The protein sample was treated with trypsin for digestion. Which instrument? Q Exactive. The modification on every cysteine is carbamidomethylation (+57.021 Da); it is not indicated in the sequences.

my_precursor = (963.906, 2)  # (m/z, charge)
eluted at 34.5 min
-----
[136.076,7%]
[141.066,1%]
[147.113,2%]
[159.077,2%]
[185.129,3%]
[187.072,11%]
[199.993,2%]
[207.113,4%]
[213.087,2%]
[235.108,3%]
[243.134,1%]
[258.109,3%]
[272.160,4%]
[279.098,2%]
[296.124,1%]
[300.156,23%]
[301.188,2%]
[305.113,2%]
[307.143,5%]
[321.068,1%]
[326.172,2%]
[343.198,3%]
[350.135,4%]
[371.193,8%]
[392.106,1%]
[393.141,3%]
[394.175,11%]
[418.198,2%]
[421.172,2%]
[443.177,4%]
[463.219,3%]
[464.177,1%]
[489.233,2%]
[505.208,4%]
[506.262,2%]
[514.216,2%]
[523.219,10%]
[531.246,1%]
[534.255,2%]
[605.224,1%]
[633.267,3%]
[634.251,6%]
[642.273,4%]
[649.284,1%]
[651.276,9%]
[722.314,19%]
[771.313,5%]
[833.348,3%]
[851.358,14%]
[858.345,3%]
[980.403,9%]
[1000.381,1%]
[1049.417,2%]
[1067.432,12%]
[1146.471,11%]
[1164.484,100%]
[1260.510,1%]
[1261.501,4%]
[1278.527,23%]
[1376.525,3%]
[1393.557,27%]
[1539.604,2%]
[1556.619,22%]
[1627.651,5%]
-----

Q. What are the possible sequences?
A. {"GEIAYDNPSEEAQESCK": "confident"}

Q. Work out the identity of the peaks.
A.
- y10, 1164.484
- y12, 1393.557
- b3, 300.156
- y11, 1278.527
- y13, 1556.619
- y6, 722.314
- y7, 851.358
- y9, 1067.432
- y3, 394.175
- b2, 187.072
- y10-H2O, 1146.471
- y4, 523.219
- y5, 651.276
- y8, 980.403
- b4, 371.193
- immonium Y, 136.076
- y5-NH3, 634.251
- y14, 1627.651
- y2, 307.143
- y4-H2O, 505.208
- int. AY-CO, 207.113
- a3, 272.160
- int. AYD, 350.135
- int. PSEEAQ, 642.273
- int. PSEE, 443.177
- y11-NH3, 1261.501
- int. AY, 235.108
- a4, 343.198
- int. YDN, 393.141
- int. IA, 185.129
- int. QE, 258.109
- int. IAYD, 463.219
- y5-H2O, 633.267
- y7-H2O, 833.348
- y12-NH3, 1376.525
- a2, 159.077
- int. PSEEA, 514.216
- int. YD, 279.098
- y1, 147.113
- y9-H2O, 1049.417
- a5, 506.262
- y13-NH3, 1539.604
- b5, 534.255
- b6, 649.284
- int. AYDN, 464.177
- int. EI, 243.134
- y11-H2O, 1260.510

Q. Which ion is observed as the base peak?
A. The peak at m/z 1164.484 is the ion y10, which here means the last 10 residues (PSEEAQESCK), charge 1+.